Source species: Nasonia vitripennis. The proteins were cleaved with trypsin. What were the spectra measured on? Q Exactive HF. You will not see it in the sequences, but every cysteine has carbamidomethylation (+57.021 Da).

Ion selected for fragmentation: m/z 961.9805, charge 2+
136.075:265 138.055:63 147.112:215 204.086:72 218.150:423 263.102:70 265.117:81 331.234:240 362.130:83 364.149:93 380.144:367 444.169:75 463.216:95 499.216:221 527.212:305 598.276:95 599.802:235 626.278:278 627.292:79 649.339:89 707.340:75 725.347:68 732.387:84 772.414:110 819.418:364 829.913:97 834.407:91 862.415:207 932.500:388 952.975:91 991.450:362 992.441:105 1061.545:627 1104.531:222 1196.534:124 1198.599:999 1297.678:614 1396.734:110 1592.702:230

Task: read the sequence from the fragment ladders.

For precursor m/z 961.9805 and charge 2+: neutral mass 1921.946 Da.

Reading from the C-terminal end, the y series starts at water plus a proton (19.018):
y1 147.112: +128.094 = K
y2 218.150: +71.038 = A
y3 331.234: +113.084 = L/I
y 732.387: +401.153 = a gap (residues unknown)
y 819.418: +87.031 = S
y 932.500: +113.082 = L/I
y 1061.545: +129.045 = E
y 1198.599: +137.054 = H
y 1297.678: +99.079 = V
y 1396.734: +99.056 = V
Between the last y ion and the whole peptide (MH+): 526.22 = a gap (residues unknown)

Start at 1.007 (a proton) and follow the b series from the N-terminus:
b2 265.117: +264.110 = a gap consistent with T + Y
b3 380.144: +115.027 = D
b4 527.212: +147.068 = F
b5 626.278: +99.066 = V
b6 725.347: +99.069 = V
b7 862.415: +137.068 = H
b8 991.450: +129.035 = E
b9 1104.531: +113.081 = L/I
b 1592.702: +488.171 = a gap (residues unknown)
From the last b ion to the whole peptide (MH+ - H2O): 312.24 = a gap (residues unknown)

Combined: [264.110]DFVVHELS[401.153]LAK. These steps give only the mass of each gap. I and L are not distinguished.

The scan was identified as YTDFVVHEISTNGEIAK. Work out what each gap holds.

Gap 264.110 -> YT (264.111)
Gap 401.153 -> TNGE (401.155)
Whole peptide: calculated 1921.942 Da, measured 1921.946.

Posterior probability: 0.99
What each peak is: 136.075 = immonium Y | 147.112 = y1 | 218.150 = y2 | 263.102 = internal DF | 265.117 = b2 | 331.234 = y3 | 362.130 = b3-H2O | 364.149 = internal TDF | 380.144 = b3 | 463.216 = internal TDFV | 499.216 = a4 | 527.212 = b4 | 599.802 = y11 2+ | 626.278 = b5 | 649.339 = y12 2+ | 707.340 = b6-H2O | 725.347 = b6 | 732.387 = y7 | 772.414 = y14 2+ | 819.418 = y8 | 829.913 = y15 2+ | 834.407 = a7 | 862.415 = b7 | 932.500 = y9 | 952.975 = precursor-H2O 2+ | 991.450 = b8 | 1061.545 = y10 | 1104.531 = b9 | 1198.599 = y11 | 1297.678 = y12 | 1396.734 = y13 | 1592.702 = b14